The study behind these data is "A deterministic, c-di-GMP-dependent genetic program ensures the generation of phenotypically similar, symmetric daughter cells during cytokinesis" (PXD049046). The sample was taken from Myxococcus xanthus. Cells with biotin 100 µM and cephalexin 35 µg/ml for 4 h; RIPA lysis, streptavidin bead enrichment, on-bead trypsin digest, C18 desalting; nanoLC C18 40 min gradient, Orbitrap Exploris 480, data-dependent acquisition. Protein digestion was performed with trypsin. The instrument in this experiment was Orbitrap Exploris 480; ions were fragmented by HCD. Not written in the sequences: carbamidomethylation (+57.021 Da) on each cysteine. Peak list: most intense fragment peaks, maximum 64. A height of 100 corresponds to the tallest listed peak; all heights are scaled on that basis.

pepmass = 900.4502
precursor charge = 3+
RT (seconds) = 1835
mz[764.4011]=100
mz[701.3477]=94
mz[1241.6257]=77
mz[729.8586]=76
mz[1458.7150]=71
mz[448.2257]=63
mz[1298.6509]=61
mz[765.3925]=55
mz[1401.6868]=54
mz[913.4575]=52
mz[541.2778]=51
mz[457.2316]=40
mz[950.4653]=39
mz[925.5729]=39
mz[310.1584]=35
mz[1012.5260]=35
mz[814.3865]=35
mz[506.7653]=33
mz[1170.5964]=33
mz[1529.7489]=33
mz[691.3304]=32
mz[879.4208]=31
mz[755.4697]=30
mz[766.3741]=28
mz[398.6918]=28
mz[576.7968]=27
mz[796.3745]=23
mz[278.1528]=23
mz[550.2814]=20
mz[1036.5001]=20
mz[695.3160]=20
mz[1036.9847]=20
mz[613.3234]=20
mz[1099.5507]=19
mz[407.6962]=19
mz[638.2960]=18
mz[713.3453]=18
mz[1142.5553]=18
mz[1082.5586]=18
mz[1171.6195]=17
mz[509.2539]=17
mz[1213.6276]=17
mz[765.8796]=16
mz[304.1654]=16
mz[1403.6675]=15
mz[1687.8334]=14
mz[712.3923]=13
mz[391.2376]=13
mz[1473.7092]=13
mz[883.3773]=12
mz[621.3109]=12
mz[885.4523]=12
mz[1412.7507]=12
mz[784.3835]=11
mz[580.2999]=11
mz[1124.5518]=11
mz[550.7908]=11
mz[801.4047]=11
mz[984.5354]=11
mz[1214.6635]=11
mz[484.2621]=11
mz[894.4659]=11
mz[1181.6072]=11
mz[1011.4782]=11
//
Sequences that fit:
- CREPVATVVSAAGPK[+226.0776]ADPEFLMK, 0.90
Intensity explained: 69%
Bonds covered: 13 of 22
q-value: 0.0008
Protein: Carbonic anhydrase (MXAN_0617, Q1DEN8)
Position in protein: 141-163
Protein's organism: Myxococcus xanthus
What each peak is:
- y6, 764.4011
- y10²⁺, 701.3477
- b12, 1241.6257
- y11²⁺, 729.8586
- y11, 1458.7150
- b8-H2O²⁺, 448.2257
- b13, 1298.6509
- y10, 1401.6868
- b8, 913.4575
- b10-H2O²⁺, 541.2778
- b8²⁺, 457.2316
- y8, 950.4653
- b9, 1012.5260
- b7, 814.3865
- b9²⁺, 506.7653
- b11, 1170.5964
- y12, 1529.7489
- y7, 879.4208
- b7-H2O²⁺, 398.6918
- b11-H2O²⁺, 576.7968
- b7-H2O, 796.3745
- y2, 278.1528
- b10²⁺, 550.2814
- b10, 1099.5507
- b7²⁺, 407.6962
- internal PK[+226.0776]AD, 638.2960
- b6, 713.3453
- internal GPK[+226.0776], 509.2539
- a12, 1213.6276
- y14, 1687.8334
- y3, 391.2376
- b12²⁺, 621.3109
- a9, 984.5354